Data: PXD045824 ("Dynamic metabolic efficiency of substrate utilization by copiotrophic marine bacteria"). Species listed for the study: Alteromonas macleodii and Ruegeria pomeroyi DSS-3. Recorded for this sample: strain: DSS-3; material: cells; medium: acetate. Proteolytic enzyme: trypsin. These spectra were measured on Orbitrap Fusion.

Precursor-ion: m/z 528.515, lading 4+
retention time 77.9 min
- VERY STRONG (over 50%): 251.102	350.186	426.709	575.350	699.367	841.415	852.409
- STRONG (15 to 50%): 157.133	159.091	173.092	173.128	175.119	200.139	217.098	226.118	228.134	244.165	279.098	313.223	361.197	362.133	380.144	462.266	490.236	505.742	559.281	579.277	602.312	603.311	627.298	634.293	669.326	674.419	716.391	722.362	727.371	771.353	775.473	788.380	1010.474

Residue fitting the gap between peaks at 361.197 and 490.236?
The interval measures 129.039 and matches glutamate (E), residue mass 129.043.

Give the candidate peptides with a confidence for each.
  TATREPANLFSAPQHEWR - 99%

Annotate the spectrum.
159.091 [immonium W], 173.092 [b2], 175.119 [y1], 200.139 [internal-NL-CO], 226.118 [internal-PQ], 228.134 [internal-NL], 361.197 [y2], 426.709 [y6++], 490.236 [y3], 505.742 [y8++], 559.281 [b5], 579.277 [y9++], 627.298 [y4], 727.371 [b7], 841.415 [b8], 852.409 [y6], 1010.474 [y8]

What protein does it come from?
Microcystinase C (SPO1209, Q5LU49, Ruegeria pomeroyi), residues 33 to 50.

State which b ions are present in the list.
b2, b5, b7 and b8.

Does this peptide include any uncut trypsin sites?
1, namely after R4.